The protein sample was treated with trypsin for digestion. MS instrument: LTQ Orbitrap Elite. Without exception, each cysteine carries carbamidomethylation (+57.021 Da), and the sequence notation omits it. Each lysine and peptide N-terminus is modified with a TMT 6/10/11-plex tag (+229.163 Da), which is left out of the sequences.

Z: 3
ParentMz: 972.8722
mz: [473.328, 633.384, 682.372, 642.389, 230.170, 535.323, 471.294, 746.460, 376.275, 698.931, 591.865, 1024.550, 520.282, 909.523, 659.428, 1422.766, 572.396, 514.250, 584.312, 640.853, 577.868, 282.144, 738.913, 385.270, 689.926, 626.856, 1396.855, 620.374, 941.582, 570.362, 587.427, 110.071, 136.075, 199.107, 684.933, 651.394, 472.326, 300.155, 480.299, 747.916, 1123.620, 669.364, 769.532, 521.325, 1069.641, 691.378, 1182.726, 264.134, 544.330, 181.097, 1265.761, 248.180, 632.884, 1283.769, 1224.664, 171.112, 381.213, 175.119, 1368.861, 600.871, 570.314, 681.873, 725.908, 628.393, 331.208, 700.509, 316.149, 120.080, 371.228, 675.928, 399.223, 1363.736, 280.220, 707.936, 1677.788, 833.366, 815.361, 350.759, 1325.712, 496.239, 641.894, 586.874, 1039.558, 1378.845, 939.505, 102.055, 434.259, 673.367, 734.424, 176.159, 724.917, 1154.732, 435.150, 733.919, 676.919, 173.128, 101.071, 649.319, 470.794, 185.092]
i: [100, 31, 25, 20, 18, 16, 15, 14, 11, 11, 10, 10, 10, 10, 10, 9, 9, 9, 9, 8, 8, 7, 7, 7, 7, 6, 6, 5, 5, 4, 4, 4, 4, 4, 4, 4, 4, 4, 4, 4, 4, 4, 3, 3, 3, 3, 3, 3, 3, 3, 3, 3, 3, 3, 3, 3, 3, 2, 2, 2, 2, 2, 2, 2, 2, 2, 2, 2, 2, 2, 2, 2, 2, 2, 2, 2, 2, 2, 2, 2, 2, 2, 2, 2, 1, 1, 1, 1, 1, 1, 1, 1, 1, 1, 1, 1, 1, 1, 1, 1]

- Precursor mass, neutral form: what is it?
  Subtract 1.00728 from the m/z and multiply the result by 3: 2915.595 Da.

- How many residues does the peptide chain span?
  20 residues.

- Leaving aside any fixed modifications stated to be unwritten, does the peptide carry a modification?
  Yes, it bears phosphorylation on S3.

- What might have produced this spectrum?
  1. KLS[Phospho]GDQITLPTTVDYSSVPK: near certain, 99%

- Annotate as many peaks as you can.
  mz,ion
376.28,y1
473.33,y2
572.40,y3
659.43,y4
746.46,y5
909.52,y6
1024.55,y7
1123.62,y8
1224.66,y9
1325.71,y10
1422.77,y11
587.43,b1
700.51,b2
350.76,b2^2
434.26,b3^2
1039.56,b5
520.28,b5^2
584.31,b6^2
640.85,b7^2
691.38,b8^2
747.92,b9^2
769.53,b3-98
385.27,b3-98^2
941.58,b5-98
471.29,b5-98^2
1069.64,b6-98
535.32,b6-98^2
1182.73,b7-98
591.87,b7-98^2
1283.77,b8-98
1363.74,b8-18
642.39,b8-98^2
682.37,b8-18^2
1396.86,b9-98
698.93,b9-98^2
738.91,b9-18^2
171.11,int. PT-28
181.10,int. PT-18
199.11,int. PT
282.14,int. PTT-18
300.16,int. PTT
316.15,int. TVD
399.22,int. PTTV
514.25,int. PTTVD
101.07,imm Q
136.08,imm Y
230.17,intact tag

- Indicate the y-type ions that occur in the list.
  y1, y2, y3, y4, y5, y6, y7, y8, y9, y10 and y11.